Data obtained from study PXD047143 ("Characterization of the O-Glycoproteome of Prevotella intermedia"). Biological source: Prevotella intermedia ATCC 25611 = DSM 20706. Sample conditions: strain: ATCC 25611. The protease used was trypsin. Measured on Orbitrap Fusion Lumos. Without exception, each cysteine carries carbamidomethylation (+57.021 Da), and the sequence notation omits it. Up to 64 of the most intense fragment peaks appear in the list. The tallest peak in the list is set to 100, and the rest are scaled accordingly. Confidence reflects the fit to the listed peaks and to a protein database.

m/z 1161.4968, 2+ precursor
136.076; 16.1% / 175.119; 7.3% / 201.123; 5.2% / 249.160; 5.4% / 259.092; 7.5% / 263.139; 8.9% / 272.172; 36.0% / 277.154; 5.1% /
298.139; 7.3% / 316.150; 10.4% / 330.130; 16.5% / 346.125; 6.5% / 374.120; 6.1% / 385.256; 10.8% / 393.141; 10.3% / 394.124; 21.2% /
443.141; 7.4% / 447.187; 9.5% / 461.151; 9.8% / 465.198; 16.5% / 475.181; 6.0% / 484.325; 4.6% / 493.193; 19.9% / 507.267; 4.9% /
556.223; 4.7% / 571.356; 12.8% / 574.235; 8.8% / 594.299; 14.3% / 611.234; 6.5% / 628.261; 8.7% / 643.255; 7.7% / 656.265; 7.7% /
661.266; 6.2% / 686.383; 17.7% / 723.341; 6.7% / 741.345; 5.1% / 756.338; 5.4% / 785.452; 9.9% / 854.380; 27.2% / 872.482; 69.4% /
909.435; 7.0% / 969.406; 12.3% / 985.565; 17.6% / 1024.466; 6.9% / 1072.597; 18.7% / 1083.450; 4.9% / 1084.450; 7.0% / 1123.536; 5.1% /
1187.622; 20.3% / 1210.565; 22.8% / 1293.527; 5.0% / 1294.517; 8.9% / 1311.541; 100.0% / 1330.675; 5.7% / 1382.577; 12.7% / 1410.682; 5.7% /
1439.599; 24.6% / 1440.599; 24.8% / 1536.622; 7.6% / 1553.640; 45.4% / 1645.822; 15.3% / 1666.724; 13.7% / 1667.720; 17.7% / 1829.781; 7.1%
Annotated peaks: y_1 +R = 175.119, y_4 +GQF = 507.267, y_5 +S = 594.299, y_6 +E = 723.341, y_7 +M = 854.380, y_8 +D = 969.406, y_9 +N = 1083.450, y_11 +PM = 1311.541, y_12 +A = 1382.577, y_13 +G = 1439.599, y_14 +N = 1553.640, y_15 +I = 1666.724, y_16 +Y = 1829.781, b_3 +YN(+0.98)D = 394.124, b_4 +V = 493.193, y_11-H2O = 1293.527, y_11-NH3 = 1294.517, y_14-NH3 = 1536.622, b_4-H2O = 475.181, a_4 = 465.198, internal YI-CO = 249.160, internal VY = 263.139, internal YI = 277.154, internal N(+0.98)DV = 330.130, imm(Y) = 136.076, y_13 isotope = 1440.599, y_15 isotope = 1667.720
Sequence: YN(+0.98)DVYINGAPMNDMESGQFR, probability 95%
Elemental formula: C99H144N26O35S2 | Monoisotopic mass: 2320.9729 Da | Precursor error: +2.7 ppm | Bonds covered: 14 of 19 | Precursor neutral mass: 2320.979 Da | Order not shown by the fragments: Y1-D3, P10-M11, G17-F19